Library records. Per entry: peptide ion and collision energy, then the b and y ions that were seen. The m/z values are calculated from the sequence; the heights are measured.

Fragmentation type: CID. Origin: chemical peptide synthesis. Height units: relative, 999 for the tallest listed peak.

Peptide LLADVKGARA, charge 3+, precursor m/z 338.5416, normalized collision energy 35
• [227.175,140] (b2)
• [301.193,709] (y6 2+)
• [358.706,10] (y7 2+)
• [374.215,50] (y4)
• [394.225,999] (y8 2+)
• [413.239,160] (b4)
• [450.767,240] (y9 2+)

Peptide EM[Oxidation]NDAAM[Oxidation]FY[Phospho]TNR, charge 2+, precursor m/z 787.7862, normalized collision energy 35
• [277.085,40] (b2)
• [289.162,60] (y2)
• [390.210,509] (y3)
• [391.128,160] (b3)
• [464.175,30] (y6 2+)
• [506.155,50] (b4)
• [535.212,30] (y8 2+)
• [577.192,60] (b5)
• [592.726,30] (y9 2+)
• [633.239,769] (y4)
• [648.229,110] (b6)
• [649.747,220] (y10 2+)
• [723.265,60] (y11 2+)
• [780.308,869] (y5)
• [927.343,999] (y6)
• [942.333,50] (b8)
• [998.380,819] (y7)
• [1069.417,350] (y8)
• [1184.444,130] (y9)
• [1185.363,160] (b9)
• [1286.411,20] (b10)
• [1298.487,110] (y10)
• [1400.453,50] (b11)

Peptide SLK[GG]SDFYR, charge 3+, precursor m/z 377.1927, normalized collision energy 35
• [175.119,50] (y1)
• [201.123,260] (b2)
• [222.134,140] (b3 2+)
• [243.129,130] (y3 2+)
• [265.650,40] (b4 2+)
• [300.642,50] (y4 2+)
• [323.164,250] (b5 2+)
• [338.182,340] (y2)
• [344.158,100] (y5 2+)
• [396.698,60] (b6 2+)
• [443.261,90] (b3)
• [465.227,999] (y6 2+)
• [478.230,20] (b7 2+)
• [485.251,380] (y3)
• [521.769,30] (y7 2+)
• [530.293,20] (b4)
• [600.278,70] (y4)
• [645.320,40] (b5)
• [687.310,70] (y5)

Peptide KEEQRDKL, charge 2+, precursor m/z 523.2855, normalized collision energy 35
• [258.145,10] (b2)
• [260.197,140] (y2)
• [375.224,30] (y3)
• [387.187,60] (b3)
• [393.691,50] (b6 2+)
• [457.738,999] (b7 2+)
• [459.238,140] (y7 2+)
• [515.246,200] (b4)
• [531.325,20] (y4)
• [659.383,70] (y5)
• [671.347,50] (b5)
• [786.374,370] (b6)
• [788.426,180] (y6)
• [917.469,110] (y7)

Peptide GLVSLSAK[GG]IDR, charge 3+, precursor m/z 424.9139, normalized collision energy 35
• [171.113,110] (b2)
• [175.119,20] (y1)
• [270.181,50] (b3)
• [290.146,20] (y2)
• [323.188,30] (y4 2+)
• [357.213,20] (b4)
• [358.706,40] (y5 2+)
• [402.222,80] (y6 2+)
• [403.230,70] (y3)
• [458.764,80] (y7 2+)
• [470.297,10] (b5)
• [502.280,450] (y8 2+)
• [551.814,999] (y9 2+)
• [803.437,10] (y6)

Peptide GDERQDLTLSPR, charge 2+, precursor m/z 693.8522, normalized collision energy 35
• [543.307,80] (y9 2+)
• [573.336,10] (y5)
• [607.828,999] (y10 2+)
• [686.420,70] (y6)
• [701.285,20] (b6)
• [929.505,10] (y8)